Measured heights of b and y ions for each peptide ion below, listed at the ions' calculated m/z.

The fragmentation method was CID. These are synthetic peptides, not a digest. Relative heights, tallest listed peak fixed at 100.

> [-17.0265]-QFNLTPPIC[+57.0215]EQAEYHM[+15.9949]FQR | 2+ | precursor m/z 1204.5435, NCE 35
373.151: 3 <b3>;
450.246: 1 <y3>;
486.235: 1 <b4>;
587.282: 6 <b5>;
597.281: 4 <y4>;
734.340: 3 <y5>;
862.880: 3 <y13²⁺>;
897.404: 6 <y6>;
911.406: 100 <y14²⁺>;
961.930: 8 <y15²⁺>;
1026.446: 3 <y7>;
1075.493: 1 <y17²⁺>;
1097.483: 3 <y8>;
1225.542: 3 <y9>;
1354.584: 2 <y10>;
1514.615: 6 <y11>;
1724.752: 2 <y13>;
1811.806: 1 <b15>;
1821.805: 13 <y14>

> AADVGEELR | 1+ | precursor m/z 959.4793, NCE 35
288.203: 4 <y2>;
417.246: 4 <y3>;
603.310: 2 <y5>;
672.284: 2 <b7>;
702.378: 100 <y6>;
785.368: 2 <b8>;
817.405: 7 <y7>

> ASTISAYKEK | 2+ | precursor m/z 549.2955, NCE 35
260.124: 4 <b3>;
276.155: 5 <y2>;
363.195: 2 <y6²⁺>;
373.208: 3 <b4>;
404.250: 5 <y3>;
419.737: 9 <y7²⁺>;
460.240: 4 <b5>;
470.261: 55 <y8²⁺>;
513.777: 24 <y9²⁺>;
531.277: 59 <b6>;
567.314: 18 <y4>;
638.351: 24 <y5>;
694.341: 2 <b7>;
725.383: 100 <y6>;
822.436: 2 <b8>;
838.467: 24 <y7>;
939.515: 12 <y8>;
951.478: 12 <b9>

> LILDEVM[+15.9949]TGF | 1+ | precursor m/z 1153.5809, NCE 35
455.286: 11 <b4>;
471.191: 39 <y4>;
570.259: 62 <y5>;
584.329: 21 <b5>;
683.397: 76 <b6>;
699.302: 21 <y6>;
814.329: 24 <y7>;
830.433: 92 <b7>;
927.413: 66 <y8>;
931.480: 100 <b8>;
988.502: 99 <b9>;
1040.497: 4 <y9>

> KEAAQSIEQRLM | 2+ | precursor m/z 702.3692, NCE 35
258.145: 9 <b2>;
263.142: 2 <y2>;
329.182: 8 <b3>;
364.701: 1 <b7²⁺>;
395.218: 2 <y6²⁺>;
400.219: 11 <b4>;
419.243: 15 <y3>;
493.251: 9 <b9²⁺>;
528.278: 12 <b5>;
538.282: 2 <y9²⁺>;
547.302: 73 <y4>;
571.302: 43 <b10²⁺>;
615.310: 9 <b6>;
627.844: 70 <b11²⁺>;
638.322: 8 <y11²⁺>;
676.345: 66 <y5>;
728.394: 15 <b7>;
789.429: 34 <y6>;
857.436: 33 <b8>;
876.461: 100 <y7>;
985.495: 8 <b9>;
1004.519: 44 <y8>;
1075.556: 35 <y9>;
1141.596: 2 <b10>;
1146.594: 65 <y10>;
1275.636: 41 <y11>

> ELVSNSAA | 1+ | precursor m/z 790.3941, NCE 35
243.134: 2 <b2>;
342.202: 10 <b3>;
362.167: 3 <y4>;
429.234: 3 <b4>;
449.199: 29 <y5>;
543.277: 11 <b5>;
548.267: 13 <y6>;
630.309: 36 <b6>;
661.352: 1 <y7>;
701.346: 100 <b7>

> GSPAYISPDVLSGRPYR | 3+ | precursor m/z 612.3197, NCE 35
476.214: 5 <b5>;
580.315: 100 <y10²⁺>;
589.298: 12 <b6>;
623.831: 30 <y11²⁺>;
676.330: 26 <b7>;
680.373: 23 <y12²⁺>;
700.862: 2 <b14²⁺>;
761.904: 19 <y13²⁺>;
797.423: 5 <y14²⁺>;
845.949: 21 <y15²⁺>

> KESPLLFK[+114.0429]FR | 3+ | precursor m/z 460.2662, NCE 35
175.119: 5 <y1>;
258.145: 2 <b2>;
278.160: 3 <b5²⁺>;
282.666: 12 <y3²⁺>;
322.187: 73 <y2>;
334.703: 9 <b6²⁺>;
345.177: 4 <b3>;
356.200: 100 <y4²⁺>;
408.237: 6 <b7²⁺>;
412.742: 36 <y5²⁺>;
442.230: 17 <b4>;
517.811: 7 <y7²⁺>;
529.306: 27 <b8²⁺>;
555.314: 85 <b5>;
561.327: 2 <y8²⁺>;
564.325: 70 <y3>;
602.840: 3 <b9²⁺>;
625.848: 5 <y9²⁺>;
668.398: 80 <b6>;
711.394: 84 <y4>;
815.466: 14 <b7>;
824.478: 11 <y5>

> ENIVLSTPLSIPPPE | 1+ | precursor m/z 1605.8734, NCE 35
552.303: 3 <y5>;
569.329: 3 <b5>;
639.335: 3 <y6>;
656.361: 1 <b6>;
752.419: 4 <y7>;
757.409: 7 <b7>;
849.472: 19 <y8>;
950.519: 4 <y9>;
967.546: 9 <b9>;
1037.551: 6 <y10>;
1054.578: 7 <b10>;
1150.635: 31 <y11>;
1167.662: 100 <b11>;
1264.715: 3 <b12>;
1361.767: 3 <b13>;
1458.820: 4 <b14>;
1476.831: 3 <y14>